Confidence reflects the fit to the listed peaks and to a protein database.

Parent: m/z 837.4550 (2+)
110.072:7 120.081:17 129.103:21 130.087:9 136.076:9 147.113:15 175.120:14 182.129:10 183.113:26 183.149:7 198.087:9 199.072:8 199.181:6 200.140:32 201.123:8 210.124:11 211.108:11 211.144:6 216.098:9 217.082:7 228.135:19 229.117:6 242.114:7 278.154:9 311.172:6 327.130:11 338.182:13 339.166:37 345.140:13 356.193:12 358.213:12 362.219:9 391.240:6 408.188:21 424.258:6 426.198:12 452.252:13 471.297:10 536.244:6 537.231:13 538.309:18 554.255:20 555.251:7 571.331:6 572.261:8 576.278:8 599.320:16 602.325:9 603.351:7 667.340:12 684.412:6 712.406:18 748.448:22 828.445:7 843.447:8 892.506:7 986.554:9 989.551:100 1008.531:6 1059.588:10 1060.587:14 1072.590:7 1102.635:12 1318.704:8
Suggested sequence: QVQSEIPGSPIFLMK
Probability: 0.99
Bond coverage: 10 of 14
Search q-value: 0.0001
Protein: Acetyl-CoA carboxylase 2 (ACACB, O00763)
Precursor neutral mass: 1672.895 Da
Order not fixed by the main ion series: Q1-V2, S4-E5, G8-S9, P10-I11
Interpreted peaks:
- immonium F, 120.08
- y1-H2O, 129.10
- y1-NH3, 130.09
- y1, 147.11
- internal-IP-CO, 183.15
- internal-QS-H2O, 198.09
- internal-SE-H2O, 199.07
- a2, 200.14
- b2-H2O, 210.12
- b2-NH3, 211.11
- internal-IP, 211.14
- internal-QS, 216.10
- internal-SE, 217.08
- b2, 228.14
- internal-PGS, 242.11
- y2, 278.15
- internal-QSE-H2O, 327.13
- b3-H2O, 338.18
- b3-NH3, 339.17
- internal-QSE, 345.14
- b3, 356.19
- internal-PIF, 358.21
- y3, 391.24
- b4-NH3, 426.20
- internal-PGSPI, 452.25
- internal-PIFL, 471.30
- y4, 538.31
- b5-H2O, 554.26
- b5-NH3, 555.25
- b5, 572.26
- internal-PGSPIF, 599.32
- b6-H2O, 667.34
- y6, 748.45
- precursor-H2O^2, 828.45
- y8, 892.51
- y9, 989.55
- y10, 1102.64
- y12, 1318.70

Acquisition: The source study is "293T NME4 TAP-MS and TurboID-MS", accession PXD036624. The sample is from Homo sapiens. Sample conditions: strain: HEK293T; material: cells; treatment: bait: NME4. The sample was digested using trypsin. The spectra come from Q Exactive HF, and fragmentation was by HCD.